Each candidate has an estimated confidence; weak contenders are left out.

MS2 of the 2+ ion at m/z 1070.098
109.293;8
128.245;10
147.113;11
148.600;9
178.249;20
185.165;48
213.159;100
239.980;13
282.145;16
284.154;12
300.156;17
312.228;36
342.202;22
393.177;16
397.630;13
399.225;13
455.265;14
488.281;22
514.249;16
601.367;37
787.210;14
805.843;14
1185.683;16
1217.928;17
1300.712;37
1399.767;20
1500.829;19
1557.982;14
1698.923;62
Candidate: VLVEPTTVDETLQILNNIK [firm]
Mods: none; Molecular formula: C95H163N23O32; Calculated monoisotopic mass: 2138.1835 Da; Share of listed intensity explained: 74%; Bonds covered: 10 of 18
Annotated peaks: 147.113 y1, 488.281 y4, 601.367 y5, 1185.683 y10, 1300.712 y11, 1399.767 y12, 1500.829 y13, 1698.923 y15, 213.159 b2, 312.228 b3, 185.165 a2, 282.145 int. PTT-H2O, 300.156 int. PTT, 342.202 int. LVE, 399.225 int. PTTV, 514.249 int. PTTVD

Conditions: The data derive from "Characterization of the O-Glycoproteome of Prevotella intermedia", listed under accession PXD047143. Sample: Prevotella intermedia ATCC 25611 = DSM 20706. Recorded for this sample: strain: ATCC 25611. Protease: trypsin. The instrument used was Orbitrap Fusion Lumos.